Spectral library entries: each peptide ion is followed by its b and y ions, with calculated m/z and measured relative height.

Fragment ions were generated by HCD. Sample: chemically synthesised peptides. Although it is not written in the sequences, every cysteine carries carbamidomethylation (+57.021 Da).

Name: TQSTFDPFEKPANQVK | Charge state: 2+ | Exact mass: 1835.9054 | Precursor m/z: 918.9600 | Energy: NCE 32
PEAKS
[147.113,90] "y1"
[230.114,809] "b2"
[246.181,90] "y2"
[317.146,240] "b3"
[374.240,40] "y3"
[418.193,60] "b4"
[488.283,70] "y4"
[559.320,30] "y5"
[565.262,30] "b5"
[579.319,250] "y10^2"
[636.833,50] "y11^2"
[656.373,919] "y6"
[680.289,110] "b6"
[710.367,50] "y12^2"
[760.891,40] "y13^2"
[784.468,280] "y7"
[804.407,130] "y14^2"
[913.510,140] "y8"
[924.410,30] "b8"
[1060.579,60] "y9"
[1157.631,999] "y10"
[1181.547,30] "b10"
[1272.658,190] "y11"
[1419.727,100] "y12"
[1520.774,40] "y13"
[1607.806,100] "y14"

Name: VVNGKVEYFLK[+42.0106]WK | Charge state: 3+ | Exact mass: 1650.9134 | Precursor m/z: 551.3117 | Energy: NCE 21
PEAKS
[147.113,10] "y1"
[199.144,150] "b2"
[382.229,20] "y5^2"
[445.243,30] "b8^2"
[503.298,30] "y3"
[528.282,10] "y7^2"
[616.382,60] "y4"
[670.374,50] "y10^2"
[726.414,40] "b7"
[727.396,999] "y11^2"
[763.450,30] "y5"
[776.930,200] "y12^2"
[889.478,10] "b8"
[926.513,10] "y6"
[1055.556,10] "y7"

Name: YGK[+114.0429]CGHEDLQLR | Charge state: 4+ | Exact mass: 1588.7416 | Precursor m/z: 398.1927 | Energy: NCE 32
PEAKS
[175.119,829] "y1"
[221.092,170] "b2"
[288.203,999] "y2"
[416.262,549] "y3"
[455.741,120] "y7^2"
[457.226,70] "y10^3"
[463.230,100] "b3"
[484.251,190] "y8^2"
[529.346,250] "y4"
[531.209,270] "b8^2"
[564.267,420] "y9^2"
[644.373,320] "y5"
[685.336,160] "y10^2"
[773.415,310] "y6"
[967.496,80] "y8"
[1127.526,130] "y9"